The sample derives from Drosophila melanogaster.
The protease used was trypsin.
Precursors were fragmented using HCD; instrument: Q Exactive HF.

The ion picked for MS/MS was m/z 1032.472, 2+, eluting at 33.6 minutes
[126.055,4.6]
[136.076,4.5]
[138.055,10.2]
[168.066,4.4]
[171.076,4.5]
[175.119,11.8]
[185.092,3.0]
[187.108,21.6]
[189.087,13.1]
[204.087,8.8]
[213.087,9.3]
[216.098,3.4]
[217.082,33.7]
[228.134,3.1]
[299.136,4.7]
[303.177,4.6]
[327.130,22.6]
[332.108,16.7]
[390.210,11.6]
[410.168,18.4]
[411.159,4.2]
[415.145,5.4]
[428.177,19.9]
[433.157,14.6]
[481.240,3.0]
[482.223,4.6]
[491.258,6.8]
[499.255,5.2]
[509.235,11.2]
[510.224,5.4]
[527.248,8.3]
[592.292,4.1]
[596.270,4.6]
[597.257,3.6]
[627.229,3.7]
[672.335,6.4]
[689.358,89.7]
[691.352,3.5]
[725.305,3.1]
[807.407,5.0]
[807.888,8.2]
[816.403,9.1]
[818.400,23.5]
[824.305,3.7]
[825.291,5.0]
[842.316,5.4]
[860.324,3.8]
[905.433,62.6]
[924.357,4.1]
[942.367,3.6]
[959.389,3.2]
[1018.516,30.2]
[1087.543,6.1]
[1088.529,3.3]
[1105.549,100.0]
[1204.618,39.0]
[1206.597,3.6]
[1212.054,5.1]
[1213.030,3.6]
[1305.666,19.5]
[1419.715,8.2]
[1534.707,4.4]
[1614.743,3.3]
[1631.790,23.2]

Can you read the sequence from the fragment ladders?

The precursor at m/z 1032.472, charge 2+, has a neutral mass of 2062.929 Da.

y fragments, read from the C-terminus, starting with one water and one proton (19.018):
y1 175.119: +156.101 = R
y2 303.177: +128.058 = Q
y3 390.210: +87.033 = S
y4 491.258: +101.048 = T
y6 689.358: +198.100 = a gap, perhaps P + T
y7 818.400: +129.042 = E
y8 905.433: +87.033 = S
y9 1018.516: +113.083 = L/I
y10 1105.549: +87.033 = S
y11 1204.618: +99.069 = V
y12 1305.666: +101.048 = T
y13 1419.715: +114.049 = N
y15 1631.790: +212.075 = a gap, perhaps D + P
Gap from the last y ion to MH+: 432.15 = a gap (residues unknown)

b ladder, starting at 1.007 for a proton, read from the N-terminus:
b2 217.082: +216.075 = a gap, perhaps C + L/I, or D + T, or E + S
b3 332.108: +115.026 = D
b4 433.157: +101.049 = T
b ion 860.324: +427.167 = a gap (residues unknown)
b ion 959.389: +99.065 = V

Result: [216.075]DT[212.075]NTVSLSE[198.100]TSQR, incomplete where a mass is shown. I and L are not distinguished.

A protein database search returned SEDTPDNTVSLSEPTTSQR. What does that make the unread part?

216.075 Da is SE, whose residues add up to 216.075.
212.075 Da is PD, whose residues add up to 212.080.
198.100 Da is PT, whose residues add up to 198.100.
The peptide's calculated mass is 2062.929 Da.

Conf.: 99%
Identified fragments: 175.119 (y1) | 185.092 (internal-PD-CO) | 187.108 (internal-VS) | 189.087 (a2) | 213.087 (internal-PD) | 216.098 (internal-NT) | 217.082 (b2) | 303.177 (y2) | 327.130 (internal-PDN) | 332.108 (b3) | 390.210 (y3) | 415.145 (b4-H2O) | 428.177 (internal-TPDN) | 433.157 (b4) | 491.258 (y4) | 527.248 (internal-PDNTV) | 627.229 (b6-H2O) | 672.335 (y6-NH3) | 689.358 (y6) | 807.888 (y15-NH3++) | 816.403 (y15++) | 818.400 (y7) | 842.316 (b8-H2O) | 860.324 (b8) | 905.433 (y8) | 942.367 (b9-NH3) | 959.389 (b9) | 1018.516 (y9) | 1087.543 (y10-H2O) | 1088.529 (y10-NH3) | 1105.549 (y10) | 1204.618 (y11) | 1305.666 (y12) | 1419.715 (y13) | 1631.790 (y15)